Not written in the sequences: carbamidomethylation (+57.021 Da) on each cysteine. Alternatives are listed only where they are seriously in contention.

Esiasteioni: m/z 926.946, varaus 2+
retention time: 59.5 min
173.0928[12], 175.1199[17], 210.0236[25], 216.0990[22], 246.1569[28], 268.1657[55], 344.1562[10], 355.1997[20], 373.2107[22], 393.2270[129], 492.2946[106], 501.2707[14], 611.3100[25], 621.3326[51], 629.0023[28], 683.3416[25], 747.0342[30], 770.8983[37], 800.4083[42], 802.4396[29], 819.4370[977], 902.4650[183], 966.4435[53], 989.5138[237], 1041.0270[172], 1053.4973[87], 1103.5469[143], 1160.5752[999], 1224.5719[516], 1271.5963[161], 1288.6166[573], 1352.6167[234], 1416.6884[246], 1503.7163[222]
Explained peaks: 173.0928 b(2), 175.1199 y(1), 216.0990 internal SQ, 246.1569 y(2), 268.1657 b(3)-H2O, 344.1562 internal SQQ, 355.1997 b(4)-H2O, 373.2107 b(4), 393.2270 y(3), 492.2946 y(4), 501.2707 b(5), 611.3100 b(6)-H2O, 621.3326 y(5), 819.4370 y(7), 989.5138 y(9)-CH4SO, 1053.4973 y(9), 1103.5469 y(10)-CH4SO, 1160.5752 y(11)-CH4SO, 1224.5719 y(11), 1352.6167 y(12), 1416.6884 y(13)-CH4SO, 1503.7163 y(14)-CH4SO
Assignment: ATLSQQGNSM[Oxidation]PTEVFAR
Confidence: 99%
Modified residues: oxidation on M10
Explained intensity: 75%
Bonds covered: 11 of 16
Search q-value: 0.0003
Protein match: Oxidoreductase (CHLRE_12g559350v5, A0A2K3D5K8)
Position in protein: 218-234
Order taken from the database: A1-T2, L3-S4, G7-N8, S9-M10, P11-T12

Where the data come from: Species: Chlamydomonas reinhardtii. Lipid droplets isolated by sucrose gradient flotation from French-press lysed N-starved cells, detergent and salt washed, trypsin digested, nanoLC-MS/MS on Q Exactive HF, label-free. Conditions of this sample: material: isolated lipid droplets; treatment: nitrogen starvation; genotype: abhd1-2 knockout. The proteins underwent trypsin digestion. The peptides were measured on Q Exactive HF.